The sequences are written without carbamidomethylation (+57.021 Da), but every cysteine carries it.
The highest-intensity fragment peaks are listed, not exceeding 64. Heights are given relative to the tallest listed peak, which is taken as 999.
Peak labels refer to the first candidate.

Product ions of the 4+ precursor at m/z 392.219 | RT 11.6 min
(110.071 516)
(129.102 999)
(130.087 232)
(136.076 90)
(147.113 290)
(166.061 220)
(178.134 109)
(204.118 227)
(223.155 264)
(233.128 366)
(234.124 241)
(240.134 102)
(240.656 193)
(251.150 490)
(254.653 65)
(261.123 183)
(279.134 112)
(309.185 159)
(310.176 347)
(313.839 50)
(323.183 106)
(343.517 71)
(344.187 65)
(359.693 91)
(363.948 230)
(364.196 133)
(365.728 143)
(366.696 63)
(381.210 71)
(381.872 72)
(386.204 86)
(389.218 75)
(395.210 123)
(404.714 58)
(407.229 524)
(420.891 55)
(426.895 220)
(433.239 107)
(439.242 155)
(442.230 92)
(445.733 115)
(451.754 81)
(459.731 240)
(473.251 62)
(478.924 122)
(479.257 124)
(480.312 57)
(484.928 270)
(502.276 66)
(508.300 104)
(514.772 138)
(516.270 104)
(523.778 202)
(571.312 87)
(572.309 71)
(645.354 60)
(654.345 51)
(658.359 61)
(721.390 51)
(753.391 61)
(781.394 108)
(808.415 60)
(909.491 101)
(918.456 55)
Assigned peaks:
y1 +K: 147.113
y2 +Y: 310.176
y3 +P: 407.229
y3++: 204.118
y6 +GEK: 721.390
y7 +S: 808.415
y7++: 404.714
y11++: 658.359
y11+++: 439.242
y12+++ +H: 484.928
y12++++: 363.948
b2 +LH: 251.150
b8++: 451.754
b9++ +E: 516.270
y1-H2O: 129.102
y1-NH3: 130.087
y3-H2O: 389.218
b10-H2O++: 571.312
a2: 223.155
int HIRT: 508.300
immonium H: 110.071
immonium Y: 136.076
y12++++ M+1: 364.196
Suggested sequence: LHIRTHSGEKPYK
P(correct): 99%
Cleavages seen: 9 of 12

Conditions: Conditions of this sample: run type: standard. MS2 fragmentation method: HCD. Sample: chemically synthesised peptides.